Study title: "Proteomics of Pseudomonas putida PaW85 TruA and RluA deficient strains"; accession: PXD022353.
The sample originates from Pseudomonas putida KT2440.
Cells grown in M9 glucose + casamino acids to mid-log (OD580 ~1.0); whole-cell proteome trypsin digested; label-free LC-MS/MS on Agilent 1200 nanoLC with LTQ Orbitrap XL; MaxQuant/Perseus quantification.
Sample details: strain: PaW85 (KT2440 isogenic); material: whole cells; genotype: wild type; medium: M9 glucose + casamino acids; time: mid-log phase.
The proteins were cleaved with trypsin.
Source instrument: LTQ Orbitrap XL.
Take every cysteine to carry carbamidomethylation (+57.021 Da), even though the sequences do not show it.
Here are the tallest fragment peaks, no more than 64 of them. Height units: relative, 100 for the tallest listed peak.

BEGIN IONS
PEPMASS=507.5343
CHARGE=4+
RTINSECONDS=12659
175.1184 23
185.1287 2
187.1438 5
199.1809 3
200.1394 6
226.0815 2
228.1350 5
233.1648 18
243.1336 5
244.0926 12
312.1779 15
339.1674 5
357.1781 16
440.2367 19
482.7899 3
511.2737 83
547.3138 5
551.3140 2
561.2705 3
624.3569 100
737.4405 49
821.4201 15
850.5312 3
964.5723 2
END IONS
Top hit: LFKEMTALENLLIAQHR
How sure: confident
Modifications: none
Theoretical neutral mass: 2026.1034 Da
Mass error: +2.3 ppm
Explained intensity: 97%
Cleavages seen: 10 of 16
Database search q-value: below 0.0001
From protein: Branched chain amino acid transporter-ATP binding subunit (livG, Q88NR7)
Position in protein: 91-107
Ion assignments: y1 175.12, AL internal 185.13, NL-CO internal 200.14, EN-H2O internal 226.08, NL internal 228.14, a2 233.16, LE internal 243.13, EN internal 244.09, y2 312.18, LEN-H2O internal 339.17, LEN internal 357.18, y3 440.24, y8^2 482.79, y4 511.27, y9^2 547.31, y5 624.36, y6 737.44, b7 821.42, y7 850.53, y8 964.57